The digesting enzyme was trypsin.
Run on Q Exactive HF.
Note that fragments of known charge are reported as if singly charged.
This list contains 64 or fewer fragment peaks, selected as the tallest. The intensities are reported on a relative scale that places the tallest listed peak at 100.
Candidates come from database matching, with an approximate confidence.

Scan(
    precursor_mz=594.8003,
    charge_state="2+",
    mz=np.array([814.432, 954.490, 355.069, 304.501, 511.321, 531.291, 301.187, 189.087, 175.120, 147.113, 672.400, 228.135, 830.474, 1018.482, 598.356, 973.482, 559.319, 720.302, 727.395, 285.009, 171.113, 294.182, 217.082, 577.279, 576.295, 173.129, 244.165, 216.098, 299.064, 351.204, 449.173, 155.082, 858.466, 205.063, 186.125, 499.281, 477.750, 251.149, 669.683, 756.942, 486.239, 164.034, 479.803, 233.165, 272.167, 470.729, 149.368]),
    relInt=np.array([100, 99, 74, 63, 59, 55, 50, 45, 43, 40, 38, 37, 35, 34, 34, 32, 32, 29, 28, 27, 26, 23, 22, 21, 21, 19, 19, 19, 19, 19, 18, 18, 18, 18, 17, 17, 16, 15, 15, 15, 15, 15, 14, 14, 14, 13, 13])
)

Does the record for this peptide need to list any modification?
The answer is yes: oxidation on M4.

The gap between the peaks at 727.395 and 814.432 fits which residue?
The difference is 87.037, which corresponds to serine (S), residue mass 87.032.

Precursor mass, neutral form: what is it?
Result 1187.586 Da; calc: (m/z − 1.00728) × 2.

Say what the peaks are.
147.113 [y1+ +K], 244.165 [y2+ +P], 301.187 [y3+ +G], 511.321 [y5+ +PI], 598.356 [y6+ +S], 727.395 [y7+ +E], 814.432 [y8+ +S], 1018.482 [y10+ +GM(ox)], 171.113 [b2+ +AV], 228.135 [b3+ +G], 954.490 [y10-CH4SO+]

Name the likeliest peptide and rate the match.
AVGM(ox)SESPIGPK
Estimated confidence: 99%

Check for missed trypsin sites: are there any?
No, none.

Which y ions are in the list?
y1, y2, y3, y5, y6, y7, y8 and y10.